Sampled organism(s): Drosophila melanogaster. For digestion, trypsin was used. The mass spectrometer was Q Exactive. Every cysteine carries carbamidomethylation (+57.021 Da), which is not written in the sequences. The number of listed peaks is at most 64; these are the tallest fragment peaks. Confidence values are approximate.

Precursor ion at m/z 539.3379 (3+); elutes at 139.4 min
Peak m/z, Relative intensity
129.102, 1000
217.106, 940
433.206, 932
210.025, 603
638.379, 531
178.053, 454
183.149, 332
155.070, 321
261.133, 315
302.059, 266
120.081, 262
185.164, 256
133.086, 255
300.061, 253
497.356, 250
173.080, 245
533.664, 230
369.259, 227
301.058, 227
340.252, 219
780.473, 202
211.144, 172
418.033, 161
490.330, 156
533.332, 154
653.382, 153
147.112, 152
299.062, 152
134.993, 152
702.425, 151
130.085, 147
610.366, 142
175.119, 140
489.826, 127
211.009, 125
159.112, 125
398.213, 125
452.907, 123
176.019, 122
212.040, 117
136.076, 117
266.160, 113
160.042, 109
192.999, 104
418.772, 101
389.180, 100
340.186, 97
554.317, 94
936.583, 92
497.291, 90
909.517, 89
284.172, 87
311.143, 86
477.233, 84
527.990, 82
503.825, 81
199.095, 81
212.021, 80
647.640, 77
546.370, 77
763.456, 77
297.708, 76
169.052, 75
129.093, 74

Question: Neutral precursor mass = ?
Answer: With 1.00728 as the proton mass, (m/z − 1.00728) × 3 = 1614.992 Da.

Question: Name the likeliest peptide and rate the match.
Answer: RVIKPLEGLLVNHK [99%]

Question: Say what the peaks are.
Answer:
120.081 → b(2)-NH3²⁺
129.102 → y(1)-H2O
130.085 → y(1)-NH3
147.112 → y(1)
266.160 → y(2)-H2O
284.172 → y(2)
297.708 → b(5)²⁺
369.259 → b(3)
398.213 → y(3)
418.772 → b(7)²⁺
497.356 → b(4)
503.825 → b(9)²⁺
533.332 → precursor-H2O³⁺
533.664 → precursor-NH3³⁺
610.366 → y(5)
763.456 → y(7)-NH3
780.473 → y(7)
909.517 → y(8)

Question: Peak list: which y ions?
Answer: y1, y2, y3, y5, y7 and y8.

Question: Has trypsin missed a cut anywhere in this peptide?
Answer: 1, after R1.